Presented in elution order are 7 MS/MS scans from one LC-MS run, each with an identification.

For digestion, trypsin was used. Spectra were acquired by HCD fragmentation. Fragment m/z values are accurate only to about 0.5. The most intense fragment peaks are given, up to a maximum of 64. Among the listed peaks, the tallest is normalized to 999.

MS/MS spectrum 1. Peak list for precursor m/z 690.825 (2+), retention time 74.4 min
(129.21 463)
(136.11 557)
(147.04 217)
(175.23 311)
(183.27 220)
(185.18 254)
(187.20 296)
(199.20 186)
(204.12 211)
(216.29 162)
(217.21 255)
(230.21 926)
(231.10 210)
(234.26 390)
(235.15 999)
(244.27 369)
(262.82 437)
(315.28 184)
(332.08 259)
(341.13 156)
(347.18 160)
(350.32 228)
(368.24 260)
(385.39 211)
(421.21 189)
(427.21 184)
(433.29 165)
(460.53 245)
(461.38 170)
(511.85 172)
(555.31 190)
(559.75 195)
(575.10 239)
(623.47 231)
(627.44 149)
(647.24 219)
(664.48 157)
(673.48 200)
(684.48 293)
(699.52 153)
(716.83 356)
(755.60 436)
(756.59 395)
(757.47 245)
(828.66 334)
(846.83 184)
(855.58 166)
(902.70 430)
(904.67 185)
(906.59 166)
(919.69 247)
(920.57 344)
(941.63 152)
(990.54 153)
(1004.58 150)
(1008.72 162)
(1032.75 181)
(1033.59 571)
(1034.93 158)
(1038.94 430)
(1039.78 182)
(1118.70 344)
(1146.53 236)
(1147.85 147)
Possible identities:
#1 DFSEFAEHTLGK, very strong, 99%
Fragment ions:
(129.21 463) "y1-H2O"
(136.11 557) "none"
(147.04 217) "y1"
(175.23 311) "none"
(183.27 220) "none"
(185.18 254) "none"
(187.20 296) "y2-NH3"
(199.20 186) "none"
(204.12 211) "y2"
(216.29 162) "none"
(217.21 255) "none"
(230.21 926) "none"
(231.10 210) "none"
(234.26 390) "none"
(235.15 999) "a2"
(244.27 369) "none"
(262.82 437) "none"
(315.28 184) "none"
(332.08 259) "none"
(341.13 156) "none"
(347.18 160) "none"
(350.32 228) "b3"
(368.24 260) "none"
(385.39 211) "none"
(421.21 189) "none"
(427.21 184) "none"
(433.29 165) "none"
(460.53 245) "none"
(461.38 170) "none"
(511.85 172) "none"
(555.31 190) "y5"
(559.75 195) "none"
(575.10 239) "none"
(623.47 231) "none"
(627.44 149) "none"
(647.24 219) "none"
(664.48 157) "none"
(673.48 200) "none"
(684.48 293) "y6"
(699.52 153) "none"
(716.83 356) "none"
(755.60 436) "y7"
(756.59 395) "none"
(757.47 245) "none"
(828.66 334) "none"
(846.83 184) "none"
(855.58 166) "none"
(902.70 430) "y8"
(904.67 185) "none"
(906.59 166) "none"
(919.69 247) "none"
(920.57 344) "none"
(941.63 152) "none"
(990.54 153) "none"
(1004.58 150) "none"
(1008.72 162) "none"
(1032.75 181) "none"
(1033.59 571) "none"
(1034.93 158) "none"
(1038.94 430) "none"
(1039.78 182) "none"
(1118.70 344) "y10"
(1146.53 236) "none"
(1147.85 147) "none"

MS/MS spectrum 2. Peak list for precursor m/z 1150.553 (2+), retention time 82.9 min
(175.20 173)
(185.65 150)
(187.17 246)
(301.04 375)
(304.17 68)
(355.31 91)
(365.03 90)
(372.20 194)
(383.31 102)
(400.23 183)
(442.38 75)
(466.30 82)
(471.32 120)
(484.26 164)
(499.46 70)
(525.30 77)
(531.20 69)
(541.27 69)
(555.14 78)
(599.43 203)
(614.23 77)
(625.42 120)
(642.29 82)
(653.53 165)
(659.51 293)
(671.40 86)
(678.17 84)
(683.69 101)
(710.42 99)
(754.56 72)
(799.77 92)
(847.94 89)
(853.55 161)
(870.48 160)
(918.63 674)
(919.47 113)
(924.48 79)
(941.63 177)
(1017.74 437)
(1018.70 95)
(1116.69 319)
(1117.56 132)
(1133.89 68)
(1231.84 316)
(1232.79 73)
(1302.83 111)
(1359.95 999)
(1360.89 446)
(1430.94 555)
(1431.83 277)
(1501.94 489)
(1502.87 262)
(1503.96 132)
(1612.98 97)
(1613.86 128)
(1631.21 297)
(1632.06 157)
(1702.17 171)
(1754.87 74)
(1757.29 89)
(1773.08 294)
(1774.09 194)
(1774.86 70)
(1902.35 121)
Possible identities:
#1 GENVQAAEAAGADVVGSDELIER, very strong, 99%
Fragment ions:
(175.20 173) "y1"
(185.65 150) "none"
(187.17 246) "b2"
(301.04 375) "b3"
(304.17 68) "y2"
(355.31 91) "none"
(365.03 90) "none"
(372.20 194) "a4"
(383.31 102) "b4-NH3"
(400.23 183) "b4"
(442.38 75) "none"
(466.30 82) "none"
(471.32 120) "none"
(484.26 164) "none"
(499.46 70) "none"
(525.30 77) "none"
(531.20 69) "none"
(541.27 69) "none"
(555.14 78) "none"
(599.43 203) "b6"
(614.23 77) "none"
(625.42 120) "none"
(642.29 82) "none"
(653.53 165) "b7-NH3"
(659.51 293) "y5"
(671.40 86) "none"
(678.17 84) "none"
(683.69 101) "none"
(710.42 99) "none"
(754.56 72) "none"
(799.77 92) "b8"
(847.94 89) "none"
(853.55 161) "b9-NH3"
(870.48 160) "b9"
(918.63 674) "y8"
(919.47 113) "y8 13C"
(924.48 79) "b10-NH3"
(941.63 177) "b10"
(1017.74 437) "y9"
(1018.70 95) "y9 13C"
(1116.69 319) "y10"
(1117.56 132) "y10 13C"
(1133.89 68) "none"
(1231.84 316) "y11"
(1232.79 73) "y11 13C"
(1302.83 111) "y12"
(1359.95 999) "y13"
(1360.89 446) "y13 13C"
(1430.94 555) "y14"
(1431.83 277) "y14 13C"
(1501.94 489) "y15"
(1502.87 262) "y15 13C"
(1503.96 132) "none"
(1612.98 97) "y16-H2O"
(1613.86 128) "y16-NH3 or a18"
(1631.21 297) "y16"
(1632.06 157) "y16 13C"
(1702.17 171) "y17"
(1754.87 74) "y18-H2O"
(1757.29 89) "none"
(1773.08 294) "y18"
(1774.09 194) "y18 13C"
(1774.86 70) "none"
(1902.35 121) "none"

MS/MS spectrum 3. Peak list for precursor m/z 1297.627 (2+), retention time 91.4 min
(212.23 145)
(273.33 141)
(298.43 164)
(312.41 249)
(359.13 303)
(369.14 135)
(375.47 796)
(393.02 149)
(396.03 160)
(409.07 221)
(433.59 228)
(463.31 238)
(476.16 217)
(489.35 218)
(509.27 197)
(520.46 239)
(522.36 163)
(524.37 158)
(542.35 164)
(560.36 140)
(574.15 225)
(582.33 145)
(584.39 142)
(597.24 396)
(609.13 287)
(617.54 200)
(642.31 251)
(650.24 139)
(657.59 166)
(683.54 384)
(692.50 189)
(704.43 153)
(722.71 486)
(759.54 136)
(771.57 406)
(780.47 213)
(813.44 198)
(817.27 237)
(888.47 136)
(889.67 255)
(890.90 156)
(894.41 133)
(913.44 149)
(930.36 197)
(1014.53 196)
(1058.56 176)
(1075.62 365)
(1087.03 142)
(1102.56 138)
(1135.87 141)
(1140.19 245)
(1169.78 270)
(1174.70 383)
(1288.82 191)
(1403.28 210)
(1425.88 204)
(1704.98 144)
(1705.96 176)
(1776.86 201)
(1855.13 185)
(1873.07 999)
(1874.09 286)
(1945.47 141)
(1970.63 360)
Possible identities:
#1 TASDIYAPASGTITAVNDELSGSPEK, strong, 90%
Fragment ions:
(212.23 145) "none"
(273.33 141) "none"
(298.43 164) "none"
(312.41 249) "none"
(359.13 303) "none"
(369.14 135) "none"
(375.47 796) "b4"
(393.02 149) "none"
(396.03 160) "none"
(409.07 221) "none"
(433.59 228) "none"
(463.31 238) "none"
(476.16 217) "none"
(489.35 218) "none"
(509.27 197) "none"
(520.46 239) "none"
(522.36 163) "none"
(524.37 158) "none"
(542.35 164) "none"
(560.36 140) "none"
(574.15 225) "none"
(582.33 145) "none"
(584.39 142) "none"
(597.24 396) "none"
(609.13 287) "none"
(617.54 200) "none"
(642.31 251) "none"
(650.24 139) "none"
(657.59 166) "none"
(683.54 384) "none"
(692.50 189) "none"
(704.43 153) "b7-H2O"
(722.71 486) "none"
(759.54 136) "none"
(771.57 406) "none"
(780.47 213) "none"
(813.44 198) "none"
(817.27 237) "none"
(888.47 136) "y18(2+)"
(889.67 255) "none"
(890.90 156) "none"
(894.41 133) "none"
(913.44 149) "none"
(930.36 197) "none"
(1014.53 196) "none"
(1058.56 176) "y10-NH3"
(1075.62 365) "y10"
(1087.03 142) "none"
(1102.56 138) "none"
(1135.87 141) "none"
(1140.19 245) "none"
(1169.78 270) "none"
(1174.70 383) "y11"
(1288.82 191) "p-H2O(2+)"
(1403.28 210) "none"
(1425.88 204) "none"
(1704.98 144) "y17"
(1705.96 176) "y17 13C"
(1776.86 201) "none"
(1855.13 185) "y19-H2O"
(1873.07 999) "y19"
(1874.09 286) "y19 13C"
(1945.47 141) "none"
(1970.63 360) "none"

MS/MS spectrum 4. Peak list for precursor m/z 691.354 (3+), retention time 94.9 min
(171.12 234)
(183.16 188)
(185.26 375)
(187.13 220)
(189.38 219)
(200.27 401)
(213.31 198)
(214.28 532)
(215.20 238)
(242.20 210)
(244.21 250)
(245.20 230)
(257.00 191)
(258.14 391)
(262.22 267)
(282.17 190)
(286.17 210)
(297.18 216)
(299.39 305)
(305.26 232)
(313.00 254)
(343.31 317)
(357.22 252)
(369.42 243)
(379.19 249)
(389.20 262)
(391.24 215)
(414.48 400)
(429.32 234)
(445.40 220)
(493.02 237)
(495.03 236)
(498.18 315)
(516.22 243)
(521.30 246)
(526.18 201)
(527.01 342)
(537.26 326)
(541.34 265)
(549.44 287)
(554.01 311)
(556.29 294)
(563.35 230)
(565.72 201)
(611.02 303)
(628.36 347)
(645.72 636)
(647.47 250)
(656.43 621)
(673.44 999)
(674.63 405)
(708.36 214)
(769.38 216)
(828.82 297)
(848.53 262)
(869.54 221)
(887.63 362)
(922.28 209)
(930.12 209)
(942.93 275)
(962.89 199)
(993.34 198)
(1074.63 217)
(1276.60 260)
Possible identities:
#1 VNLSDMHSVFNEALTAPVK, strong, 90%
Fragment ions:
(171.12 234) "none"
(183.16 188) "none"
(185.26 375) "none"
(187.13 220) "none"
(189.38 219) "none"
(200.27 401) "none"
(213.31 198) "none"
(214.28 532) "b2"
(215.20 238) "none"
(242.20 210) "none"
(244.21 250) "none"
(245.20 230) "none"
(257.00 191) "none"
(258.14 391) "none"
(262.22 267) "none"
(282.17 190) "none"
(286.17 210) "none"
(297.18 216) "none"
(299.39 305) "a3"
(305.26 232) "none"
(313.00 254) "none"
(343.31 317) "y3"
(357.22 252) "none"
(369.42 243) "none"
(379.19 249) "none"
(389.20 262) "none"
(391.24 215) "none"
(414.48 400) "y4"
(429.32 234) "none"
(445.40 220) "none"
(493.02 237) "none"
(495.03 236) "none"
(498.18 315) "none"
(516.22 243) "none"
(521.30 246) "none"
(526.18 201) "none"
(527.01 342) "none"
(537.26 326) "none"
(541.34 265) "none"
(549.44 287) "none"
(554.01 311) "y15(3+)"
(556.29 294) "none"
(563.35 230) "none"
(565.72 201) "none"
(611.02 303) "none"
(628.36 347) "y6"
(645.72 636) "none"
(647.47 250) "none"
(656.43 621) "none"
(673.44 999) "none"
(674.63 405) "none"
(708.36 214) "none"
(769.38 216) "none"
(828.82 297) "y8"
(848.53 262) "none"
(869.54 221) "none"
(887.63 362) "none"
(922.28 209) "none"
(930.12 209) "y17(2+)"
(942.93 275) "none"
(962.89 199) "none"
(993.34 198) "none"
(1074.63 217) "none"
(1276.60 260) "none"

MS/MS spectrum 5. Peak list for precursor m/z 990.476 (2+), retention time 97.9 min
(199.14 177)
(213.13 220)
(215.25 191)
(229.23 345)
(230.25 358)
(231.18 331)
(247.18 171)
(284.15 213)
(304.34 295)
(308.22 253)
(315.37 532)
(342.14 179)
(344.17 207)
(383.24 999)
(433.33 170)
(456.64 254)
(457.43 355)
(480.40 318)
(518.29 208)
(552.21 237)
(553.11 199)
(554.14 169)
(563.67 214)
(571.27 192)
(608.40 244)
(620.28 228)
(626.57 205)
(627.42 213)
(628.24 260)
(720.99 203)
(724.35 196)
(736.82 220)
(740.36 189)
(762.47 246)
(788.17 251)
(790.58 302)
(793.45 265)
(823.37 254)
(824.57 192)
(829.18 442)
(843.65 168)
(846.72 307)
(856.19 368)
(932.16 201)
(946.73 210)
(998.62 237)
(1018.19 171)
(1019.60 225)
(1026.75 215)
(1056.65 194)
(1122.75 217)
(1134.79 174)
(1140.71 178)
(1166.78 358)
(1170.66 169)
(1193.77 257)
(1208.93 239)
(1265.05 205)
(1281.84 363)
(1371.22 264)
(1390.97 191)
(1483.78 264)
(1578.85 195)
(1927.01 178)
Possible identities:
#1 LNNDLEDTEITLEGFEK, strong, 90%
Fragment ions:
(199.14 177) "none"
(213.13 220) "none"
(215.25 191) "none"
(229.23 345) "none"
(230.25 358) "none"
(231.18 331) "none"
(247.18 171) "none"
(284.15 213) "none"
(304.34 295) "none"
(308.22 253) "none"
(315.37 532) "none"
(342.14 179) "b3"
(344.17 207) "none"
(383.24 999) "none"
(433.33 170) "none"
(456.64 254) "none"
(457.43 355) "b4"
(480.40 318) "y4"
(518.29 208) "none"
(552.21 237) "none"
(553.11 199) "none"
(554.14 169) "none"
(563.67 214) "none"
(571.27 192) "none"
(608.40 244) "none"
(620.28 228) "none"
(626.57 205) "none"
(627.42 213) "none"
(628.24 260) "none"
(720.99 203) "none"
(724.35 196) "none"
(736.82 220) "none"
(740.36 189) "none"
(762.47 246) "y13(2+)"
(788.17 251) "none"
(790.58 302) "none"
(793.45 265) "none"
(823.37 254) "y7"
(824.57 192) "none"
(829.18 442) "none"
(843.65 168) "none"
(846.72 307) "none"
(856.19 368) "none"
(932.16 201) "none"
(946.73 210) "none"
(998.62 237) "none"
(1018.19 171) "none"
(1019.60 225) "none"
(1026.75 215) "none"
(1056.65 194) "none"
(1122.75 217) "none"
(1134.79 174) "none"
(1140.71 178) "b10-NH3"
(1166.78 358) "y10"
(1170.66 169) "none"
(1193.77 257) "none"
(1208.93 239) "none"
(1265.05 205) "none"
(1281.84 363) "y11"
(1371.22 264) "none"
(1390.97 191) "none"
(1483.78 264) "b13-NH3"
(1578.85 195) "none"
(1927.01 178) "none"

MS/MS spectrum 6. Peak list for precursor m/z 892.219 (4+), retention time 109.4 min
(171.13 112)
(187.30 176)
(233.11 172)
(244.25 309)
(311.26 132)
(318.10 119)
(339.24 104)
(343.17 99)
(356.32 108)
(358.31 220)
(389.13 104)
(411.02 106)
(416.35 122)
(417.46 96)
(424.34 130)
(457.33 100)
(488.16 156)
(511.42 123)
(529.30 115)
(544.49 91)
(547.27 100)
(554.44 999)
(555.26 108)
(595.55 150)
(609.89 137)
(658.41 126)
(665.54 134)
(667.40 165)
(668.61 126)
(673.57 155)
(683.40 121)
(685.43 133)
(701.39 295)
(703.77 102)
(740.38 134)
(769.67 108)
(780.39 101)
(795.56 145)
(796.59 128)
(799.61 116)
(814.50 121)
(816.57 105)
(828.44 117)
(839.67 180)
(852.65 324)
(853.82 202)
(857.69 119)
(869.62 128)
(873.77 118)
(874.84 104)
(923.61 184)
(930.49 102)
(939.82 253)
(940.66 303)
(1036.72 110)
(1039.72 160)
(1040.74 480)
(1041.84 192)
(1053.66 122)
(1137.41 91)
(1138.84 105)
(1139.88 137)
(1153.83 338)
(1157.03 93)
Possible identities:
#1 TIATENAPAAIGPYVQGVDLGNM(ox)IITSGQIPVNPK, strong, 90%
Fragment ions:
(171.13 112) "none"
(187.30 176) "a2"
(233.11 172) "none"
(244.25 309) "y2"
(311.26 132) "none"
(318.10 119) "none"
(339.24 104) "none"
(343.17 99) "none"
(356.32 108) "none"
(358.31 220) "y3"
(389.13 104) "none"
(411.02 106) "none"
(416.35 122) "none"
(417.46 96) "none"
(424.34 130) "none"
(457.33 100) "y4"
(488.16 156) "none"
(511.42 123) "none"
(529.30 115) "none"
(544.49 91) "none"
(547.27 100) "none"
(554.44 999) "y5"
(555.26 108) "y5 13C"
(595.55 150) "none"
(609.89 137) "none"
(658.41 126) "none"
(665.54 134) "none"
(667.40 165) "y6"
(668.61 126) "none"
(673.57 155) "none"
(683.40 121) "b7-H2O"
(685.43 133) "none"
(701.39 295) "b7"
(703.77 102) "none"
(740.38 134) "none"
(769.67 108) "none"
(780.39 101) "b8-H2O"
(795.56 145) "y7"
(796.59 128) "none"
(799.61 116) "none"
(814.50 121) "none"
(816.57 105) "none"
(828.44 117) "none"
(839.67 180) "none"
(852.65 324) "y8"
(853.82 202) "y8 13C"
(857.69 119) "none"
(869.62 128) "b9"
(873.77 118) "none"
(874.84 104) "none"
(923.61 184) "b10-NH3"
(930.49 102) "none"
(939.82 253) "y9"
(940.66 303) "b10"
(1036.72 110) "b11-NH3"
(1039.72 160) "none"
(1040.74 480) "y10"
(1041.84 192) "y10 13C"
(1053.66 122) "b11"
(1137.41 91) "none"
(1138.84 105) "none"
(1139.88 137) "none"
(1153.83 338) "y11"
(1157.03 93) "none"

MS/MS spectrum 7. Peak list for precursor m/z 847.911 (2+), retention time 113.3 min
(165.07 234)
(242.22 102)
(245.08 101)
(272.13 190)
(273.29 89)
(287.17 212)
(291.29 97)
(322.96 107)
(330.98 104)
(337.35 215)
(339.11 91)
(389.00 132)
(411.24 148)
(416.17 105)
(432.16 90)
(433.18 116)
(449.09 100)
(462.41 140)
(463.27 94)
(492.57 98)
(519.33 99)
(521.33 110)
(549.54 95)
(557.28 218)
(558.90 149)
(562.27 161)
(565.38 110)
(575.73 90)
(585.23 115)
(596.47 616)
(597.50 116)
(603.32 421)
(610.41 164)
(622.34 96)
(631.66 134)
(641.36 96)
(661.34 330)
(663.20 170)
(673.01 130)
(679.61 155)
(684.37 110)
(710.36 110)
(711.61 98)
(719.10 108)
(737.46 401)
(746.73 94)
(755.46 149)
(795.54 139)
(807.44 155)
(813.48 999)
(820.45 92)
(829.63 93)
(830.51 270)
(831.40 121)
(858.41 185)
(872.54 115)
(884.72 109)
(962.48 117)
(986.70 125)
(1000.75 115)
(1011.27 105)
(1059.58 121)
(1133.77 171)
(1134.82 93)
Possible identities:
#1 GLEDFFQFDPGAVPR, strong, 90%
Fragment ions:
(165.07 234) "none"
(242.22 102) "none"
(245.08 101) "none"
(272.13 190) "y2 or a3"
(273.29 89) "none"
(287.17 212) "none"
(291.29 97) "none"
(322.96 107) "none"
(330.98 104) "none"
(337.35 215) "none"
(339.11 91) "none"
(389.00 132) "none"
(411.24 148) "none"
(416.17 105) "none"
(432.16 90) "none"
(433.18 116) "none"
(449.09 100) "none"
(462.41 140) "none"
(463.27 94) "none"
(492.57 98) "none"
(519.33 99) "none"
(521.33 110) "none"
(549.54 95) "none"
(557.28 218) "none"
(558.90 149) "none"
(562.27 161) "b5"
(565.38 110) "none"
(575.73 90) "none"
(585.23 115) "none"
(596.47 616) "y6"
(597.50 116) "y6 13C"
(603.32 421) "none"
(610.41 164) "none"
(622.34 96) "none"
(631.66 134) "none"
(641.36 96) "none"
(661.34 330) "none"
(663.20 170) "none"
(673.01 130) "none"
(679.61 155) "none"
(684.37 110) "none"
(710.36 110) "none"
(711.61 98) "none"
(719.10 108) "none"
(737.46 401) "none"
(746.73 94) "none"
(755.46 149) "none"
(795.54 139) "none"
(807.44 155) "none"
(813.48 999) "none"
(820.45 92) "b7-NH3"
(829.63 93) "none"
(830.51 270) "none"
(831.40 121) "none"
(858.41 185) "y8"
(872.54 115) "none"
(884.72 109) "none"
(962.48 117) "none"
(986.70 125) "y9"
(1000.75 115) "none"
(1011.27 105) "none"
(1059.58 121) "none"
(1133.77 171) "y10"
(1134.82 93) "y10 13C"